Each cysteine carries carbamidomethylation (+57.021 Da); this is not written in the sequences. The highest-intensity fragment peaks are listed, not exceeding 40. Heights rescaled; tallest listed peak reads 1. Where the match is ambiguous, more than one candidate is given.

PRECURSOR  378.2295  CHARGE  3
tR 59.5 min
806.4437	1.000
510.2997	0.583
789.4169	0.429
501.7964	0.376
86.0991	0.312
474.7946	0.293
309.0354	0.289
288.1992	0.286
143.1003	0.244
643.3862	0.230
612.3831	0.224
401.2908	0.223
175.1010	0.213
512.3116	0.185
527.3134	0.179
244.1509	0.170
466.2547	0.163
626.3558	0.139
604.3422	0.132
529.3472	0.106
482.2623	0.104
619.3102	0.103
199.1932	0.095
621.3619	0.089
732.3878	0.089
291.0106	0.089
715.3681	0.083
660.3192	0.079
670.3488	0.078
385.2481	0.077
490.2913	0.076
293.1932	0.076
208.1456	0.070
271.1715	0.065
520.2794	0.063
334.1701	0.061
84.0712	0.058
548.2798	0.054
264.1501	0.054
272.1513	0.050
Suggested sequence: LAK[Methyl]YNQLLR (confidence 0.90)
Theoretical neutral mass: 1131.6764 Da; Error: -8.6 ppm; From protein: Alpha-enolase (ENO1, P06733); Position in protein: 404-412; Protein's organism: Homo sapiens; Stretches of unproven order: A2-K3, L8-R9
Peaks accounted for: [(288.1992, "y2+"), (401.2908, "y3+"), (529.3472, "y4+"), (643.3862, "y5+"), (806.4437, "y6+"), (510.2997, "y8++"), (490.2913, "b4+"), (604.3422, "b5+"), (732.3878, "b6+"), (271.1715, "y2-NH3+"), (512.3116, "y4-NH3+"), (626.3558, "y5-NH3+"), (789.4169, "y6-NH3+"), (501.7964, "y8-NH3++"), (715.3681, "b6-NH3+"), (548.2798, "internal-K[Methyl]YNQ"), (86.0991, "L/I immonium")]

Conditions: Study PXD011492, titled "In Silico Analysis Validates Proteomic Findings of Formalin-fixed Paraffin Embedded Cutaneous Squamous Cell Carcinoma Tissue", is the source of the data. The sample under study is from Homo sapiens. Sample details: material: skin tissue, formalin-fixed paraffin-embedded, laser-capture microdissected; clinical group: cutaneous squamous cell carcinoma tumor. Peptides were generated by digestion with trypsin. Spectra were acquired on LTQ Orbitrap.